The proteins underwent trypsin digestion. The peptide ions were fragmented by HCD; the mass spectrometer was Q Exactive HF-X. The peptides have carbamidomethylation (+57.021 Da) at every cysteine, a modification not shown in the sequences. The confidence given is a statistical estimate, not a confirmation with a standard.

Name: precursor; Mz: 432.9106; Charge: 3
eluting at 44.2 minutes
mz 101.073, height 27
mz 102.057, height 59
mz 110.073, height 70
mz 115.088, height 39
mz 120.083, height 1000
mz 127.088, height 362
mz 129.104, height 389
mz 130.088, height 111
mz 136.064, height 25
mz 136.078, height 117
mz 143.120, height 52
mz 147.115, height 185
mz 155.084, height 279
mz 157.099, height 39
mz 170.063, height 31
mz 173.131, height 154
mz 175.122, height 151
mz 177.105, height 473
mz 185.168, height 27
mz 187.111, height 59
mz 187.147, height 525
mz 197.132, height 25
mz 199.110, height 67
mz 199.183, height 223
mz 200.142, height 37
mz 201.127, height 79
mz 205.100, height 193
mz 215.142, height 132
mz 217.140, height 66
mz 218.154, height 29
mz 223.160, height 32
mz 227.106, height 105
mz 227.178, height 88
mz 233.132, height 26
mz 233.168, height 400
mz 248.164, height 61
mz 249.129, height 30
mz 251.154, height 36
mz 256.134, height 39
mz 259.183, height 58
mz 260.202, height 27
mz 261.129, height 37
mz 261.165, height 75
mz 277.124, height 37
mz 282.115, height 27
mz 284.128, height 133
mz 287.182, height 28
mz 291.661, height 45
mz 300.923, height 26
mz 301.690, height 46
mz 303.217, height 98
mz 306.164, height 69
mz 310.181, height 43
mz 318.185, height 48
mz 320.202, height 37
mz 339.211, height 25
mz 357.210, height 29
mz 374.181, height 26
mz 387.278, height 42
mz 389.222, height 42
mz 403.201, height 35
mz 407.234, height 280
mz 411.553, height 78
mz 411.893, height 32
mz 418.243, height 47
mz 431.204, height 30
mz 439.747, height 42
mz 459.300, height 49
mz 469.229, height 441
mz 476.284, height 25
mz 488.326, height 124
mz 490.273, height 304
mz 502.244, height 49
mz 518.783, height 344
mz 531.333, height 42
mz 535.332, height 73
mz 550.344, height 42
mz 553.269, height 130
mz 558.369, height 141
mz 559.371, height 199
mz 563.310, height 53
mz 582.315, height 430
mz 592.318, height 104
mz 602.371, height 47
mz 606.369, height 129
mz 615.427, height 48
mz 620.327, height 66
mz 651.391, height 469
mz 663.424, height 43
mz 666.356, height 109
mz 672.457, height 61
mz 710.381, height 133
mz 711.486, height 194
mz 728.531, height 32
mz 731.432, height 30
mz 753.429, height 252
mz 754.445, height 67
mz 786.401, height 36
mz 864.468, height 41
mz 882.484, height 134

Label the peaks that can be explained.
y1 +K 147.115 | y2 +Y 310.181 | y3 +P 407.234 | y4 +K 535.332 | y5 +A 606.369 | y7 +EF 882.484 | y8(2+) +P 490.273 | y9(2+) +G 518.783 | y10(2+) +F 592.318 | b2 +LF 261.165 | b3 +G 318.185 | y1-18 129.104 | y1-17 130.088 | y3-18 389.222 | y7-18 864.468 | a2 233.168 | int GPE 284.128 | immonium E 102.057 | immonium F 120.083 | immonium Y 136.078

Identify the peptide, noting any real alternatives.
LFGPEFAKPYK
Match probability: 99%

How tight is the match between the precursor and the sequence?
Since the calculated m/z is 432.9044, the error works out to +14.3 ppm.

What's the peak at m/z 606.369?
m/z 606.369 = y5; the last 5 residues (AKPYK), charge 1+.

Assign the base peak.
Peak at m/z 120.083, assigned immonium F: the immonium ion of phenylalanine.